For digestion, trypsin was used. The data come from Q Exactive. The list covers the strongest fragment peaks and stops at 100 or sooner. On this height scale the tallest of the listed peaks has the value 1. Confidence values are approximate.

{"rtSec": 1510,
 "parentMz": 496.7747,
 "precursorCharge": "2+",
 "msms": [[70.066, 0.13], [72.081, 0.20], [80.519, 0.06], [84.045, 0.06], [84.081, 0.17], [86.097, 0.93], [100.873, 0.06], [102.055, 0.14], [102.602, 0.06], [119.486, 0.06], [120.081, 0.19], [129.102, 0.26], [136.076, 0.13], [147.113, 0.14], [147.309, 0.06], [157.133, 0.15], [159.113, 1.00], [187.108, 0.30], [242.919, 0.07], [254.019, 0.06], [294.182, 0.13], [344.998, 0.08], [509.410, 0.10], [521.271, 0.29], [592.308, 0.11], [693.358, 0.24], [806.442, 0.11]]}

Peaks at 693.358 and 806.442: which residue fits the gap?
Peak-to-peak difference 113.084; matches leucine or isoleucine (L/I), residue mass 113.084.

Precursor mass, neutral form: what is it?
The m/z less the proton mass (1.00728), all multiplied by 2, is 991.535 Da.

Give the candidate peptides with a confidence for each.
SVLTAPGGYK - 0.99

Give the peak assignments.
147.113 y1 | 521.271 y5 | 592.308 y6 | 693.358 y7 | 806.442 y8 | 187.108 b2 | 129.102 y1-18 | 159.113 a2 | 70.066 immonium P | 72.081 immonium V | 84.081 immonium K-17 | 86.097 immonium L/I | 136.076 immonium Y

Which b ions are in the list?
b2.